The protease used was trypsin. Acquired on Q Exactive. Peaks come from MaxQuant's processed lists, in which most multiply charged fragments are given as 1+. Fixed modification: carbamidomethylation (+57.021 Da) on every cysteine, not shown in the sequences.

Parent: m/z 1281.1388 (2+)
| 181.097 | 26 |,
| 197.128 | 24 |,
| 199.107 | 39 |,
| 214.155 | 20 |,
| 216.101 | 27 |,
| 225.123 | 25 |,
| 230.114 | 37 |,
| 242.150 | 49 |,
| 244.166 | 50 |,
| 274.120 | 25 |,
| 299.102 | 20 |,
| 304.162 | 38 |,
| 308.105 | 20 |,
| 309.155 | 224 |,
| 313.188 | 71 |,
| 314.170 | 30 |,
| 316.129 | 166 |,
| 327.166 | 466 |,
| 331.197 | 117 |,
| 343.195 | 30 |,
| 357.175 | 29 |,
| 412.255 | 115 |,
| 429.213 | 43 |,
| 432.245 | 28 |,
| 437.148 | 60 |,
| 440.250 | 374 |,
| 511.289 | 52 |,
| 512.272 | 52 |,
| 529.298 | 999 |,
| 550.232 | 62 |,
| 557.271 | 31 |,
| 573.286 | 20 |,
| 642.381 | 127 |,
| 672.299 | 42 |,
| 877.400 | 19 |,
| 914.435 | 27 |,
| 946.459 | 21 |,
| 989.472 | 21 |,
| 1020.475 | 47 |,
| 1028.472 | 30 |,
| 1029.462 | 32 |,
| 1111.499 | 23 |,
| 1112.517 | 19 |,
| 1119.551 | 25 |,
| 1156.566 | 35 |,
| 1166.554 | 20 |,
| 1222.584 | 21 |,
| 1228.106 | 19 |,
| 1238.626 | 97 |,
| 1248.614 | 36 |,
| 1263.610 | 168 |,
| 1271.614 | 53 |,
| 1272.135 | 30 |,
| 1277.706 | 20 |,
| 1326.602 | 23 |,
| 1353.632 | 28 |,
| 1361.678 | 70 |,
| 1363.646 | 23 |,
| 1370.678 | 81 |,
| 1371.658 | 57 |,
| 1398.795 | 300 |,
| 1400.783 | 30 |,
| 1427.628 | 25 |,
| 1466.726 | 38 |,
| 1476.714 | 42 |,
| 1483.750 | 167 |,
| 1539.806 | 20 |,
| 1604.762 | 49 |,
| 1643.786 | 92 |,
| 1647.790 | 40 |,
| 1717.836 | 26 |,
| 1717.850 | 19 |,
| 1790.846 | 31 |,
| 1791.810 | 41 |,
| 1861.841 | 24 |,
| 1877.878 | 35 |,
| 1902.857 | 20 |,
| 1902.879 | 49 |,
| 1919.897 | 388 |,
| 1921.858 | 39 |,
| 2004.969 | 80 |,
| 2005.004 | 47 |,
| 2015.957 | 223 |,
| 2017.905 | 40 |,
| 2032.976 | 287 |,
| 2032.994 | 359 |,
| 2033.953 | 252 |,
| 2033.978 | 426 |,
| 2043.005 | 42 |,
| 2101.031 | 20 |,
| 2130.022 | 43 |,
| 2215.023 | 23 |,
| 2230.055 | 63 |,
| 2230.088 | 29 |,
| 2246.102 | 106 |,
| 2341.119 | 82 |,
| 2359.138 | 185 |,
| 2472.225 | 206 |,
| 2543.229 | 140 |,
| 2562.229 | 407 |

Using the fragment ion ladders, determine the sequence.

Precursor: m/z 1281.1388; charge: 2+; neutral mass: 2560.263 Da.

The y series is read from the C-terminus and starts from water plus a proton (19.018):
y(n) 331.197: +312.179 = an unassigned stretch
y(n) 432.245: +101.048 = T
y(n) 529.298: +97.053 = P
y(n) 642.381: +113.083 = L/I
y(n) 2005.004: +1362.623 = an unassigned stretch
Between the last y ion and the whole peptide (MH+): 556.27 = an unassigned stretch

b ladder as read from the N-terminus, with a proton (1.007) as the base:
b2 316.129: +315.122 = a gap that may be E + W (this step gives no order)
b3 429.213: +113.084 = L/I
b4 557.271: +128.058 = Q
b5 672.299: +115.028 = D
b7 914.435: +242.136 = a gap that may be E + L/I, or K + N (this step gives no order)
b8 1028.472: +114.037 = N
b9 1156.566: +128.094 = K
b11 1370.678: +214.112 = a gap that may be D + V, or L/I + T (this step gives no order)
b12 1483.750: +113.072 = L/I
b13 1643.786: +160.036 = C(+57.02)
b14 1790.846: +147.060 = F
b15 1919.897: +129.051 = E
b16 2032.976: +113.079 = L/I
b17 2130.022: +97.046 = P
b19 2359.138: +229.116 = a gap that may be Q + T (this step gives no order)
b20 2472.225: +113.087 = L/I
(MH+ - H2O) less the final b ion: 71.03 = A

The complement of y 331.197 lies 128.06 from b 2359.138: Q

Together the steps give {315.122}LQD{242.136}NK{214.112}LCFELPTQLA, with each open stretch written as its mass. L = Leu or Ile.

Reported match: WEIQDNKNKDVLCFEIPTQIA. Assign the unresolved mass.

315.122 = WE (calculated 315.122)
242.136 = NK (calculated 242.138)
214.112 = DV (calculated 214.095)
Total: 2560.263 Da calculated, 2560.263 Da from the precursor.

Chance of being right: 0.99
Annotation: 331.197 -> y3 +QIA, 432.245 -> y4 +T, 529.298 -> y5 +P, 642.381 -> y6 +I, 2005.004 -> y17, 316.129 -> b2 +WE, 429.213 -> b3 +I, 557.271 -> b4 +Q, 672.299 -> b5 +D, 914.435 -> b7 +NK, 1028.472 -> b8 +N, 1156.566 -> b9 +K, 1370.678 -> b11 +DV, 1483.750 -> b12 +L, 1643.786 -> b13 +C, 1790.846 -> b14 +F, 1919.897 -> b15 +E, 2032.976 -> b16 +I, 2130.022 -> b17 +P, 2359.138 -> b19 +TQ, 2472.225 -> b20 +I, 313.188 -> y3-H2O, 314.170 -> y3-NH3, 511.289 -> y5-H2O, 512.272 -> y5-NH3, 1353.632 -> b11-NH3, 1466.726 -> b12-NH3, 1902.879 -> b15-NH3, 2015.957 -> b16-NH3, 2341.119 -> b19-H2O, 1228.106 -> b20-NH3++, 1272.135 -> prec-H2O++, 181.097 -> int PT-H2O, 199.107 -> int PT, 214.155 -> int IQ-CO, 230.114 -> int TQ, 242.150 -> int IQ, 274.120 -> int LC, 308.105 -> int CF, 309.155 -> int PTQ-H2O, 327.166 -> int PTQ, 343.195 -> int KDV, 357.175 -> int IQD, 437.148 -> int CFE, 440.250 -> int IPTQ, 550.232 -> int LCFE, 2033.978 -> b16 13C